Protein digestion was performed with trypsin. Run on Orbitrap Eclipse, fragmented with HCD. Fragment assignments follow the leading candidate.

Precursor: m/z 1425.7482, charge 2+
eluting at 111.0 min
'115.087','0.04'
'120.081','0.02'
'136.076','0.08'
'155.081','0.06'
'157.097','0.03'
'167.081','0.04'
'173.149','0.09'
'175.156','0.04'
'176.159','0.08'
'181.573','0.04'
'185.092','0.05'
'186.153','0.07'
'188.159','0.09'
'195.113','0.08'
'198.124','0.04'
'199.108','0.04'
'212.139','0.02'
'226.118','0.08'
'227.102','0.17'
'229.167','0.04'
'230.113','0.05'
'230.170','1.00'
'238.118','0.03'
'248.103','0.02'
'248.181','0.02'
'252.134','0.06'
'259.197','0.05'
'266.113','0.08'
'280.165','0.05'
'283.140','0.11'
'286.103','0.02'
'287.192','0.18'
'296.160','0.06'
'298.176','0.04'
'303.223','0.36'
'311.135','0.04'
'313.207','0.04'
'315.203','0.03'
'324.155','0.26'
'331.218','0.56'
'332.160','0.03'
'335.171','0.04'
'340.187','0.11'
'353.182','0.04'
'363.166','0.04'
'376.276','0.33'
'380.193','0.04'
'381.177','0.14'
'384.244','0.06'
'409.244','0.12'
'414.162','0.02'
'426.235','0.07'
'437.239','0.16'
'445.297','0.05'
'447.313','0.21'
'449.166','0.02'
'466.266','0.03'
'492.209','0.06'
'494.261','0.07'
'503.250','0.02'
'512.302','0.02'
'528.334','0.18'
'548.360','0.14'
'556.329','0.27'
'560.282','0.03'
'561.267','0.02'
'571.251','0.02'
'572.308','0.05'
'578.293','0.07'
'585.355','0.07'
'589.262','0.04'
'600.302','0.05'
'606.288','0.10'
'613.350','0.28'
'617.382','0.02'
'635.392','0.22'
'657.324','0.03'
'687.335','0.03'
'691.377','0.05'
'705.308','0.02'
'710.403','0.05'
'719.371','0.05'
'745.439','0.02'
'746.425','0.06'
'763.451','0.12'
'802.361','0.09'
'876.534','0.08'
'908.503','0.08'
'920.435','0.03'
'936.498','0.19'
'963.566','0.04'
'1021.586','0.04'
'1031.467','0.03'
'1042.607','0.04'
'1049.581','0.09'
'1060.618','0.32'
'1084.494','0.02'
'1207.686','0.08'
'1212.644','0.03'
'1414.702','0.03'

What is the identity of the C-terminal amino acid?
It is lysine (K).

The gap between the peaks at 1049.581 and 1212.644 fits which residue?
The gap is 163.063, which matches tyrosine (Y), residue mass 163.063.

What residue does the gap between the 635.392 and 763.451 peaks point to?
They sit 128.059 apart, and that matches glutamine (Q) (residue mass 128.059).

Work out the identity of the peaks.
[(376.28, "y1"), (447.31, "y2"), (548.36, "y3"), (635.39, "y4"), (763.45, "y5"), (876.53, "y6"), (963.57, "y7"), (1060.62, "y8"), (1207.69, "y9"), (331.22, "b1"), (556.33, "b3"), (613.35, "b4"), (710.40, "b5"), (936.50, "b7"), (1049.58, "b8"), (1212.64, "b9"), (1414.70, "b11"), (617.38, "y4-H2O"), (745.44, "y5-H2O"), (746.43, "y5-NH3"), (1042.61, "y8-H2O"), (303.22, "a1"), (528.33, "a3"), (585.36, "a4"), (908.50, "a7"), (1021.59, "a8"), (155.08, "int GP"), (157.10, "int PS-CO"), (167.08, "int PS-H2O"), (185.09, "int PS"), (195.11, "int PP"), (198.12, "int PQ-CO"), (199.11, "int PE-CO"), (226.12, "int PQ"), (227.10, "int PE"), (230.11, "int TQ"), (252.13, "int GPP"), (280.17, "int PSL-H2O"), (283.14, "int PQG"), (298.18, "int PSL"), (324.16, "int PPE"), (332.16, "int FPS"), (340.19, "int PEI"), (380.19, "int PQGP"), (381.18, "int GPPE"), (426.24, "int PSLQ"), (437.24, "int PPEI"), (492.21, "int DTQF"), (503.25, "int PEIY"), (600.30, "int PPEIY"), (606.29, "int PQGPPE"), (687.34, "int PPEIYS"), (705.31, "int PEIYSD"), (120.08, "F immonium"), (136.08, "Y immonium"), (230.17, "intact tag")]

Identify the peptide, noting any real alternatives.
[TMT6plex]-TPQGPPEIYSDTQFPSLQSTAK[TMT6plex] - firm

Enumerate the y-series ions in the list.
y1, y2, y3, y4, y5, y6, y7, y8 and y9.

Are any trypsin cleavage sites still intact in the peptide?
None were missed.

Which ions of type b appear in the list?
b1, b3, b4, b5, b7, b8, b9 and b11.

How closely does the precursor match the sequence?
Taking 1425.7499 as the calculated m/z, the error equals -1.2 ppm.